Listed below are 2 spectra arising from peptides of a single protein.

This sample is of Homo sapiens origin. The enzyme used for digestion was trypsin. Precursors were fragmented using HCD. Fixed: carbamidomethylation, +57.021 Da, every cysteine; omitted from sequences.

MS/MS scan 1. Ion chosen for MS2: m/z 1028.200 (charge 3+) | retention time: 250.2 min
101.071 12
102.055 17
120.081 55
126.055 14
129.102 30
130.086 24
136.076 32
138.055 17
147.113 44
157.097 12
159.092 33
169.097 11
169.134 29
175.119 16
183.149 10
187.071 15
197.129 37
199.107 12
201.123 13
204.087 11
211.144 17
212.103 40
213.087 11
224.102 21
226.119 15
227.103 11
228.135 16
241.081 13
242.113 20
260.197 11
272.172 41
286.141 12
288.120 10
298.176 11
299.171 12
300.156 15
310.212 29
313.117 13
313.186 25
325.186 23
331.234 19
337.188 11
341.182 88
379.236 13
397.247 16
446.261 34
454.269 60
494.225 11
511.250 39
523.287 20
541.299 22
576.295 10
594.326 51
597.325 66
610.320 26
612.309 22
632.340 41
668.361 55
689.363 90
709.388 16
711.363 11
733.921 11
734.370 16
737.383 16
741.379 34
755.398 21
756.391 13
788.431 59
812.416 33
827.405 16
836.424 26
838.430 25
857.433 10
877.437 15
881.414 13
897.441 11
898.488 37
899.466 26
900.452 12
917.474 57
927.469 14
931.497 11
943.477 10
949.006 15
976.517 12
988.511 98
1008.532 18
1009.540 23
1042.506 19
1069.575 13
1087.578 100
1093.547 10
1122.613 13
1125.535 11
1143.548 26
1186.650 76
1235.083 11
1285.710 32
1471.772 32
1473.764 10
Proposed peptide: [Carbamyl]-TPVLSAEASTGETPNLGEVVVAEVGWDALK
Confidence in the match: 0.90
Fragment annotation: imm. E = 102.055; y1-H2O = 129.102; y1-NH3 = 130.086; y1 = 147.113; internal VG = 157.097; imm. W = 159.092; internal PV-CO = 169.134; internal GE = 187.071; internal PV = 197.129; internal TP = 199.107; internal LS = 201.123; internal PN = 212.103; b2-H2O = 224.102; internal NL = 228.135; b2 = 242.113; y2 = 260.197; internal GEV = 286.141; internal SAE = 288.120; internal LGE = 300.156; internal PVL = 310.212; a3 = 313.186; internal PNL = 325.186; y3 = 331.234; b3 = 341.182; internal PVLS = 397.247; y4 = 446.261; b4 = 454.269; internal PNLGE = 511.250; b5-H2O = 523.287; b5 = 541.299; b6-H2O = 594.326; internal PVLSAE = 597.325; internal PNLGEV = 610.320; y5 = 632.340; y6 = 689.363; b7 = 741.379; y7 = 788.431; b8 = 812.416; y17++ = 898.488; y8-H2O = 899.466; y8-NH3 = 900.452; y8 = 917.474; y18++ = 949.006; y9 = 988.511; y10-H2O = 1069.575; y10 = 1087.578; y11 = 1186.650; y12 = 1285.710; y14 = 1471.772

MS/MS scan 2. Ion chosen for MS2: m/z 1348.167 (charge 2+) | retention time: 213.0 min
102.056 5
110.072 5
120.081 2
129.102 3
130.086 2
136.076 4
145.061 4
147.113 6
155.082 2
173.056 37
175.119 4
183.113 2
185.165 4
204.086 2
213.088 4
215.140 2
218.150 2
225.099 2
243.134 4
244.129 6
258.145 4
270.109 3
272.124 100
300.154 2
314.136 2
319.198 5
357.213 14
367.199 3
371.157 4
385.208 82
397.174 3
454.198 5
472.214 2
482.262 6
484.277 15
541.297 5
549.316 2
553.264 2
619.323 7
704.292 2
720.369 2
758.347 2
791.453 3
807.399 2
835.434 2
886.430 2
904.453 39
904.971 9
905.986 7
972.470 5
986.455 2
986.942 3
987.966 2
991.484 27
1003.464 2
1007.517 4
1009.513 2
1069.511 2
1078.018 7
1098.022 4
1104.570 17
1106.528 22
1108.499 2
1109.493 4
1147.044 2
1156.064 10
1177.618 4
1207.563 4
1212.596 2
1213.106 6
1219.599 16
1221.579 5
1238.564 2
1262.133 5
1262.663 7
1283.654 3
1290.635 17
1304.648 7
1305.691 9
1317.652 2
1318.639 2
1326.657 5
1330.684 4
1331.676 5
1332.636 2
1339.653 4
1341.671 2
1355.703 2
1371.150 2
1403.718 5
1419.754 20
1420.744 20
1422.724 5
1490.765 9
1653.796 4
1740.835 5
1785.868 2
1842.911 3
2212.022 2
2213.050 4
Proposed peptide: [Carbamyl]-EVIVGPDTTSYSLADLSPSTHYTAK
Confidence in the match: 0.99
Fragment annotation: imm. E = 102.056; imm. H = 110.072; y1-H2O = 129.102; y1-NH3 = 130.086; imm. Y = 136.076; a1 = 145.061; y1 = 147.113; internal GP = 155.082; b1 = 173.056; internal PD = 213.088; y2 = 218.150; a2 = 244.129; internal GPD = 270.109; b2 = 272.124; internal LAD = 300.154; internal PDT = 314.136; y3 = 319.198; a3 = 357.213; b3-H2O = 367.199; internal GPDT = 371.157; b3 = 385.208; y4 = 482.262; b4 = 484.277; b5 = 541.297; y5 = 619.323; y6 = 720.369; y7 = 807.399; y8 = 904.453; y9 = 991.484; y20-NH3++ = 1069.511; y20++ = 1078.018; y21-NH3++ = 1098.022; y10 = 1104.570; y21++ = 1106.528; y22-H2O++ = 1147.044; y22++ = 1156.064; y23++ = 1212.596; y11 = 1219.599; y24++ = 1262.133; y12 = 1290.635; p-NH3++ = 1339.653; y13 = 1403.718; y14 = 1490.765; y15 = 1653.796; y16 = 1740.835; y21 = 2212.022

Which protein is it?
Tenascin (TNC, P24821).